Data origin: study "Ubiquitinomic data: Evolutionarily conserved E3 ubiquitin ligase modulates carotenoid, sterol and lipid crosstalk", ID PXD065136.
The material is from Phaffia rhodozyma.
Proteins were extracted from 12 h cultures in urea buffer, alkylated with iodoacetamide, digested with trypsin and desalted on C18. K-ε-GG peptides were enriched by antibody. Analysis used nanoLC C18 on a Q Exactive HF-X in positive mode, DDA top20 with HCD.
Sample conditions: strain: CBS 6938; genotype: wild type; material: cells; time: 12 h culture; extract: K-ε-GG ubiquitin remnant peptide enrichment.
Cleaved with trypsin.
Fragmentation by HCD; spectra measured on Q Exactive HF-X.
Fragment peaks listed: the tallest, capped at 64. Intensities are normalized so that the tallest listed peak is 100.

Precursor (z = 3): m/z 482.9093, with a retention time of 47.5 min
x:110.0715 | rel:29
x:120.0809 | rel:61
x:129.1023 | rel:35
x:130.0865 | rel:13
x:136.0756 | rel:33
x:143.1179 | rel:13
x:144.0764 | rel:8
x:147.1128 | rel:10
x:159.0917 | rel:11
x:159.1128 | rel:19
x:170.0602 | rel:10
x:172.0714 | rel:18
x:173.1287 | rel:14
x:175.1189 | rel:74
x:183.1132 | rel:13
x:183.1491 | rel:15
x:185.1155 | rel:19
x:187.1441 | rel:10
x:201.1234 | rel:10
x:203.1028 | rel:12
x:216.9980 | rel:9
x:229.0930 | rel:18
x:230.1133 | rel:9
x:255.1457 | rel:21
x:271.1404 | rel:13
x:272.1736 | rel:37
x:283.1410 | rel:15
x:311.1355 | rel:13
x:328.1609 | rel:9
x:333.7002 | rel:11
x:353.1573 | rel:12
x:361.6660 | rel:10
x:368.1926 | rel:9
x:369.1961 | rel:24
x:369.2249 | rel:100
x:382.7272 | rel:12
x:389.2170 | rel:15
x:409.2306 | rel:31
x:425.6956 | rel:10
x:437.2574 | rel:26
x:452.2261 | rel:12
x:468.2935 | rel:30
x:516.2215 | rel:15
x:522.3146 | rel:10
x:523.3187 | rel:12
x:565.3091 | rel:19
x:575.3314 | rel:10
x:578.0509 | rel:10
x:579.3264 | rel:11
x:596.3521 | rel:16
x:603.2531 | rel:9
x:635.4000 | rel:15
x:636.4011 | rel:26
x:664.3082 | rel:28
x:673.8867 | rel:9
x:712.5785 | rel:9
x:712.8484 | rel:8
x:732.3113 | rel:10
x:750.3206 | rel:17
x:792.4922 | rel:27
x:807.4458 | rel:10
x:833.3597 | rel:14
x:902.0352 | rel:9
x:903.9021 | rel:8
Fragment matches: 369.2249: y3, 175.1189: y1, 120.0809: immonium F, 272.1736: y2, 136.0756: immonium Y, 468.2935: y4, 110.0715: immonium H, 255.1457: y2-17, 185.1155: y3^2+, 750.3206: b7, 596.3521: y5, 516.2215: b5, 833.3597: b8-18, 353.1573: b4, 579.3264: y5-17, 732.3113: b7-18, 230.1133: internal TQ, 603.2531: b6
Leading candidate: SGAHYSFTQVPPR
Certainty: 99%
PTMs: none
Formula: C65H95N19O19
Precursor error: +0.6 ppm
Cleavages seen: 9 of 12
Protein match: Glycoside hydrolase family 63 protein (A0A0F7SUM5)
Taxon: Phaffia rhodozyma
Neutral mass: 1445.706 Da